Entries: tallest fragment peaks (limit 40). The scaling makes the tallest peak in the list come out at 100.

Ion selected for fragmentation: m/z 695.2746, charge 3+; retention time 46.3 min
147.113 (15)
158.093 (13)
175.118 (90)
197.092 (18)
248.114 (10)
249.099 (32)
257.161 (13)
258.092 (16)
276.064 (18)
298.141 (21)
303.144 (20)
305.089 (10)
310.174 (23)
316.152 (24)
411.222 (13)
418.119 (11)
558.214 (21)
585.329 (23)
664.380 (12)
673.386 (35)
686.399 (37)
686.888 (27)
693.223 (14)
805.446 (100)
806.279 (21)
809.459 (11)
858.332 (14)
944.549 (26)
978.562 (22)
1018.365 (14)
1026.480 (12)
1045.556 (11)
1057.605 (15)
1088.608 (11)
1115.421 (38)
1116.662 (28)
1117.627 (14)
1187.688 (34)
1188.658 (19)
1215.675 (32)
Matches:
#1 SC[Carbamidomethyl]GLC[Carbamidomethyl]DLYPC[Carbamidomethyl]C[Carbamidomethyl]LC[Carbamidomethyl]DYK - 0.90
Modified residues: carbamidomethylation on C2, carbamidomethylation on C5, carbamidomethylation on C10, carbamidomethylation on C11 and carbamidomethylation on C13
Chemical formula: C85H130N22O29S5
Calculated monoisotopic mass: 2082.7978 Da
Mass error: +2.0 ppm
Bonds covered: 7 of 15
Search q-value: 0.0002
Source protein: Outer dense fiber protein 1 (ODF1, Q14990)
Observed mass: 2082.802 Da
Stretches of unproven order: S1-G3, L4-D6, L7-Y8, C11-D14
Ion assignments:
  147.113 y1
  305.089 b3
  310.174 y2
  558.214 y8++
  693.223 b6
  858.332 y6
  1018.365 y7
  1115.421 y8

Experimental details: Source organism: Homo sapiens. The protein sample was treated with trypsin for digestion. Measurements were performed with Q Exactive HF as the instrument.